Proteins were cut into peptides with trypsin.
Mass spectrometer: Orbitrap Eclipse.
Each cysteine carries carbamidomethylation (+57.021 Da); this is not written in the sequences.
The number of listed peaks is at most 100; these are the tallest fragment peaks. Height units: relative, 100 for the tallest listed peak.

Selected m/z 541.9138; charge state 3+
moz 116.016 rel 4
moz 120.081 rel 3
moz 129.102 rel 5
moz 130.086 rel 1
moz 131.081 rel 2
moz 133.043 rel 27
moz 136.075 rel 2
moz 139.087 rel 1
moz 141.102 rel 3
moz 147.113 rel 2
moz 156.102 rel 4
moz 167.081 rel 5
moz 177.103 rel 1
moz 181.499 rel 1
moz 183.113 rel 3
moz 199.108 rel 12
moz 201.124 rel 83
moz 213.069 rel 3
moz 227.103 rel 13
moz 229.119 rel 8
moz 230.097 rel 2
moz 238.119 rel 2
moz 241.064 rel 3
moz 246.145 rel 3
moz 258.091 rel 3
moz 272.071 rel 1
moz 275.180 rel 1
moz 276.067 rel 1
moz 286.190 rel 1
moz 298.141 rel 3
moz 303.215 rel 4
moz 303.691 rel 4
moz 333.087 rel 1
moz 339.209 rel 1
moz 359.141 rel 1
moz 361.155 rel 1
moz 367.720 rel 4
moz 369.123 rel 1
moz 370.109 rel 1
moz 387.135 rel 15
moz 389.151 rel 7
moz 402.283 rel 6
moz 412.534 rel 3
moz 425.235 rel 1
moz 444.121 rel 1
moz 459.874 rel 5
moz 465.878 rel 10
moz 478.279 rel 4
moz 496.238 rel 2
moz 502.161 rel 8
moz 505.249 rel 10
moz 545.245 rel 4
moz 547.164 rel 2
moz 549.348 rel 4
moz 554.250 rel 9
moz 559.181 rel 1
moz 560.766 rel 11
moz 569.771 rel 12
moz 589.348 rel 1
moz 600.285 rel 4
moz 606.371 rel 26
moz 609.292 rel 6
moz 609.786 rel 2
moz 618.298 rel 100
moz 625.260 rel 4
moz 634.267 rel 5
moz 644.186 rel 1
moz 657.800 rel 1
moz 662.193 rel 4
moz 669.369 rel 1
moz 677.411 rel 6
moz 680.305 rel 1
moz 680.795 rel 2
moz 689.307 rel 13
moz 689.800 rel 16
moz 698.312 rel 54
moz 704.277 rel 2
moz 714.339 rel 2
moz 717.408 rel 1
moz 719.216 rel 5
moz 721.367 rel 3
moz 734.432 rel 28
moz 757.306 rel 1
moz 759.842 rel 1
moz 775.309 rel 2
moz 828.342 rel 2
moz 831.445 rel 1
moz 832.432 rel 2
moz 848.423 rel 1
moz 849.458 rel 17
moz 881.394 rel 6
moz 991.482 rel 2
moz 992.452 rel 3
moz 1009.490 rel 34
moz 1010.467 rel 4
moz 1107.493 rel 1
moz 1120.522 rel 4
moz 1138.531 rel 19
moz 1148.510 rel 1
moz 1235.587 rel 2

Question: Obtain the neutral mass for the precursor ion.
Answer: 1622.720 Da; that is (m/z − 1.00728) times 3.

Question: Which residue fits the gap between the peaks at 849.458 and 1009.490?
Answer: For a gap of 160.032, the match is cysteine (C) with carbamidomethylation, with residue mass 160.031.

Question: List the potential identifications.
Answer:
#1 DICPECDGAGFVRK (confidence 0.99)

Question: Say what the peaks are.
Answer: [(147.113, "y1"), (303.215, "y2"), (402.283, "y3"), (549.348, "y4"), (275.180, "y4²⁺"), (606.371, "y5"), (303.691, "y5²⁺"), (677.411, "y6"), (339.209, "y6²⁺"), (734.432, "y7"), (367.720, "y7²⁺"), (849.458, "y8"), (425.235, "y8²⁺"), (1009.490, "y9"), (505.249, "y9²⁺"), (1138.531, "y10"), (569.771, "y10²⁺"), (1235.587, "y11"), (618.298, "y11²⁺"), (412.534, "y11³⁺"), (698.312, "y12²⁺"), (465.878, "y12³⁺"), (229.119, "b2"), (389.151, "b3"), (129.102, "y1-H2O"), (130.086, "y1-NH3"), (286.190, "y2-NH3"), (589.348, "y5-NH3"), (717.408, "y7-NH3"), (831.445, "y8-H2O"), (832.432, "y8-NH3"), (991.482, "y9-H2O"), (1120.522, "y10-H2O"), (560.766, "y10-H2O²⁺"), (609.292, "y11-H2O²⁺"), (609.786, "y11-NH3²⁺"), (689.307, "y12-H2O²⁺"), (689.800, "y12-NH3²⁺"), (201.124, "a2"), (361.155, "a3"), (199.108, "int PE-CO"), (227.103, "int PE"), (230.097, "int CP-CO"), (258.091, "int CP"), (276.067, "int CD"), (333.087, "int CDG"), (369.123, "int CPE-H2O"), (387.135, "int CPE"), (502.161, "int PECD"), (547.164, "int CPEC"), (559.181, "int PECDG"), (120.081, "imm(F)"), (133.043, "imm(C(cam))")]